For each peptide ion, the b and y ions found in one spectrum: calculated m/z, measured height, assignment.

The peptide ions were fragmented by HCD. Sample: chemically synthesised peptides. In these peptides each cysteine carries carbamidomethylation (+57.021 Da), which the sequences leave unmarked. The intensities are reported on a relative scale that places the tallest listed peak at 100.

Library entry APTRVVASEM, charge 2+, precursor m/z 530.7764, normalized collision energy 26
150.0583 (82%) y1
169.0972 (3%) b2
279.1009 (18%) y2
312.6950 (6%) b6++
348.2136 (8%) b7++
366.1329 (18%) y3
391.7296 (8%) b8++
426.2459 (4%) b4
437.1701 (15%) y4
456.2509 (30%) b9++
495.2579 (18%) y9++
525.3143 (10%) b5
536.2385 (3%) y5
624.3828 (59%) b6
695.4199 (66%) b7
782.4519 (58%) b8
892.4557 (8%) y8
911.4945 (100%) b9
989.5084 (1%) y9

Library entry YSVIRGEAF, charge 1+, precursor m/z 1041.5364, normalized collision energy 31
251.1026 (23%) b2
350.1711 (39%) b3
463.2551 (15%) b4
579.2885 (19%) y5
619.3562 (100%) b5
676.3777 (10%) b6
692.3726 (16%) y6
805.4203 (61%) b7
876.4574 (45%) b8

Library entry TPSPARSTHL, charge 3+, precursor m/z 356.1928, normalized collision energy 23
132.1019 (6%) y1
199.1077 (11%) b2
269.1608 (3%) y2
342.6930 (2%) y6++
391.2194 (63%) y7++
434.7354 (98%) y8++
457.2405 (2%) y4
468.2383 (6%) b9++
483.2618 (100%) y9++
684.3787 (2%) y6
781.4315 (22%) y7
868.4636 (6%) y8

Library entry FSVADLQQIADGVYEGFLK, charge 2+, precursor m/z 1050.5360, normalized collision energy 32
147.1128 (15%) y1
235.1077 (36%) b2
260.1969 (27%) y2
334.1761 (14%) b3
405.2133 (11%) b4
407.2653 (11%) y3
464.2867 (64%) y4
520.2402 (23%) b5
593.3293 (41%) y5
633.3243 (8%) b6
756.3926 (75%) y6
855.4611 (10%) y7
912.4825 (84%) y8
1027.5095 (40%) y9
1098.5466 (100%) y10
1211.6306 (54%) y11
1339.6892 (25%) y12
1467.7478 (12%) y13

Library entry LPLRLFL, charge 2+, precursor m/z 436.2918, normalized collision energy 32
132.1019 (12%) y1
211.1441 (4%) b2
240.6683 (3%) b4++
279.1703 (5%) y2
370.7445 (1%) b6++
379.7498 (66%) y6++
480.3293 (15%) b4
548.3555 (23%) y4
593.4133 (3%) b5
661.4396 (69%) y5
740.4818 (5%) b6
758.4923 (100%) y6

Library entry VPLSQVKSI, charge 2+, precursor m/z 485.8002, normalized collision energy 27
132.1019 (2%) y1
197.1284 (10%) b2
219.1339 (11%) y2
310.2125 (3%) b3
347.2289 (5%) y3
397.2445 (1%) b4
420.2529 (3%) b8++
436.2660 (100%) y8++
446.2973 (3%) y4
525.3031 (7%) b5
574.3559 (2%) y5
624.3715 (5%) b6
661.3879 (19%) y6
752.4665 (4%) b7
774.4720 (15%) y7
871.5247 (13%) y8

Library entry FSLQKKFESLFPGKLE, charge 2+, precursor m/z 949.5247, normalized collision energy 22
543.3137 (100%) y5
819.4561 (50%) b14++
875.9905 (100%) y15++
1355.7358 (50%) b11

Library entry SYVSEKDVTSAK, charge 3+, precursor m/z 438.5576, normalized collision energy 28
147.1128 (7%) y1
218.1499 (4%) y2
251.1026 (23%) b2
305.1819 (5%) y3
350.1711 (2%) b3
374.7136 (7%) y7++
406.2296 (7%) y4
439.2349 (7%) y8++
482.7509 (58%) y9++
505.2980 (6%) y5
532.2852 (100%) y10++
613.8168 (10%) y11++
620.3250 (14%) y6
748.4199 (10%) y7
809.3676 (2%) b7
877.4625 (6%) y8
964.4946 (9%) y9

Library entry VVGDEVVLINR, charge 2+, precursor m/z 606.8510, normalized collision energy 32
175.1190 (25%) y1
199.1441 (19%) b2
256.1656 (3%) b3
289.1619 (6%) y2
371.1925 (3%) b4
402.2459 (9%) y3
500.2351 (11%) b5
515.3300 (17%) y4
599.3035 (4%) b6
614.3984 (38%) y5
713.4669 (23%) y6
842.5094 (20%) y7
957.5364 (10%) y8
1014.5579 (100%) y9
1113.6262 (6%) y10

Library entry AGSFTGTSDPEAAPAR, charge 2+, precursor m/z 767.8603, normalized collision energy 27
129.0659 (1%) b2
175.1190 (3%) y1
216.0979 (10%) b3
246.1561 (1%) y2
343.2088 (46%) y3
363.1663 (5%) b4
414.2459 (21%) y4
464.2140 (13%) b5
485.2831 (10%) y5
521.2354 (4%) b6
586.7808 (8%) y12++
614.3256 (3%) y6
622.2831 (4%) b7
660.3149 (6%) y13++
703.8309 (2%) y14++
709.3151 (2%) b8
711.3784 (100%) y7
824.3421 (12%) b9
826.4053 (23%) y8
913.4374 (40%) y9
1014.4850 (25%) y10
1050.4375 (2%) b11
1071.5065 (76%) y11
1121.4746 (4%) b12
1172.5542 (45%) y12
1192.5117 (6%) b13
1319.6227 (2%) y13